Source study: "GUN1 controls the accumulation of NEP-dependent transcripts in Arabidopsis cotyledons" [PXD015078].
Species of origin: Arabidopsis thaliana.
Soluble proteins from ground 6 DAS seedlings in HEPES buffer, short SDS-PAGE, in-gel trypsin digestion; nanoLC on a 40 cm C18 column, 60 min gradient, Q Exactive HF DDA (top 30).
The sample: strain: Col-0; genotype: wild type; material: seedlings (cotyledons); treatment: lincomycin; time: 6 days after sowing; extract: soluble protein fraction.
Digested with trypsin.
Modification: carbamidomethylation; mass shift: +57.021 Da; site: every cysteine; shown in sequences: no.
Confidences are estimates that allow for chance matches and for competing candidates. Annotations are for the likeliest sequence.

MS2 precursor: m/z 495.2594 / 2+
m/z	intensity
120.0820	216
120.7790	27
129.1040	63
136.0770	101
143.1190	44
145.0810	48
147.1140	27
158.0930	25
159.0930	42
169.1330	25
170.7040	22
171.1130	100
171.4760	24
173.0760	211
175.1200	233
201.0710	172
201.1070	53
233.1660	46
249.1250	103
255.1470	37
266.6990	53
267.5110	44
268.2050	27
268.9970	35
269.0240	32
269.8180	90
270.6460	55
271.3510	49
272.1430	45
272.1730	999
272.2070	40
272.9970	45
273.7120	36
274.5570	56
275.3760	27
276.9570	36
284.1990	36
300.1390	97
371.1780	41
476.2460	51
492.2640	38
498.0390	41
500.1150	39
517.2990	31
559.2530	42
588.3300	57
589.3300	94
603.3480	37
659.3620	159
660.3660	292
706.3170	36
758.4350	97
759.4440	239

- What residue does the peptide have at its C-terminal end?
  Arginine (R)

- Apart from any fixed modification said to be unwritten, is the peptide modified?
  The answer is no.

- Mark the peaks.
  y1 +R 175.1200 | y2 +P 272.1730 | y5 +DGD 559.2530 | y6 +F 706.3170 | b2 +LG 171.1130 | b3 +L 284.1990 | y1-17 158.0930 | y2-17 255.1470 | a2 143.1190 | Imm-F 120.0820

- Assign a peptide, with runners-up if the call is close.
  LGLFDGDPR (98%)